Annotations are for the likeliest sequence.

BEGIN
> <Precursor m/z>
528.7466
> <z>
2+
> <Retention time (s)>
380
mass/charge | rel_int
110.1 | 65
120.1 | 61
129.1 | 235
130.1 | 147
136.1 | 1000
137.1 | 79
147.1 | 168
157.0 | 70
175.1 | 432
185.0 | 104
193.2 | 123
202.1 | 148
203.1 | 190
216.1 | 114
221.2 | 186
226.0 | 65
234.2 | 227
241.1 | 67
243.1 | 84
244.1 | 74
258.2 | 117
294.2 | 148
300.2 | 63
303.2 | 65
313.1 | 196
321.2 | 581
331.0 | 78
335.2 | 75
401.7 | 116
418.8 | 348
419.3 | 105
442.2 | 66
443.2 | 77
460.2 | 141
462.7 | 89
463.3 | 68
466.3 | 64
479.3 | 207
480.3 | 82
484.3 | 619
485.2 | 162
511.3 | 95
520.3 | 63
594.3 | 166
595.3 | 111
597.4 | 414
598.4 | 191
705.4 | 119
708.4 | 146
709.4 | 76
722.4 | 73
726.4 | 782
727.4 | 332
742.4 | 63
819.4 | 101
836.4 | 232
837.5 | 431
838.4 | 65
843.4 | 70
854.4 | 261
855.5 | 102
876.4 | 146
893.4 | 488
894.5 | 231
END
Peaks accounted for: y1 (147.1), y2 (234.2), y3 (321.2), y4 (484.3), y5 (597.4), y6 (726.4), y7 (854.4), b2 (203.1), b3 (331.0), b4 (460.2), y1-H2O (129.1), y4-H2O (466.3), y7-H2O (836.4), y7-NH3 (837.5), b2-H2O (185.0), b3-H2O (313.1), b4-H2O (442.2), b4-NH3 (443.2), a2 (175.1), y6-H2O or a6 (708.4), imm. Y (136.1), y4 M+1 (485.2), y5 M+1 (598.4), y6 M+1 (727.4), y7-NH3 M+1 (838.4), y7 M+1 (855.5)
Likeliest peptide: DSQEIYSSK, probability 0.99
Mods: none; Molecular formula: C44H69N11O19; Precursor error: +1.4 ppm; Bonds covered: 7 of 8; Measured neutral mass: 1055.479 Da; Stretches of unproven order: D1-S2

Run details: Origin (species): Nitrosopumilus maritimus SCM1. The sample: strain: SCM1; material: whole cells; medium: trace metal clean medium with 1 mM ammonia. Cleavage enzyme: trypsin. Data acquired on Orbitrap Fusion. Fragment tolerance: 0.5 m/z.